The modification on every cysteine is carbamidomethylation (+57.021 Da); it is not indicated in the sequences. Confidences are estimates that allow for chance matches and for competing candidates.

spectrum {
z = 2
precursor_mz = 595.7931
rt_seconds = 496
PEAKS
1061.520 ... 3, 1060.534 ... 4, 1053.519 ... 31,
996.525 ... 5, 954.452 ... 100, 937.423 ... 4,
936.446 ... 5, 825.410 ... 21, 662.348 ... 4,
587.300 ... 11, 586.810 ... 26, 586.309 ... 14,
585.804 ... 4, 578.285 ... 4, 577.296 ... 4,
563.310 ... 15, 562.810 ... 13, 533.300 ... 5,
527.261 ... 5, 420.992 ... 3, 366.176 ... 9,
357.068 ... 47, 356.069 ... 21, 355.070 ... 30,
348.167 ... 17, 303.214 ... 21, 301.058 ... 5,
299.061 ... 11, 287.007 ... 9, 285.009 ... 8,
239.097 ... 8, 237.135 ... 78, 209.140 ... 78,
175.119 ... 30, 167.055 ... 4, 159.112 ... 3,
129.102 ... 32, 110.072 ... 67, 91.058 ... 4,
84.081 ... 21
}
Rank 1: HVEYETEKR
Conf.: 99%
Mods: none
Molecular formula: C51H79N15O18
Intensity explained: 63%
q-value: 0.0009
Observed mass: 1189.572 Da
Cleavage: one end was not made by the enzyme
Stretches of unproven order: T6-E7
What each peak is: 954.452 -> y7+; 209.140 -> a2+; 237.135 -> b2+; 110.072 -> immonium H; 1053.519 -> y8+; 175.119 -> y1+; 303.214 -> y2+; 84.081 -> immonium K-NH3; 825.410 -> y6+; 348.167 -> b3-H2O+; 366.176 -> b3+; 527.261 -> y8++; 533.300 -> y4+; 936.446 -> y7-H2O+; 662.348 -> y5+; 937.423 -> y7-NH3+

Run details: Enzyme used for proteolysis: trypsin.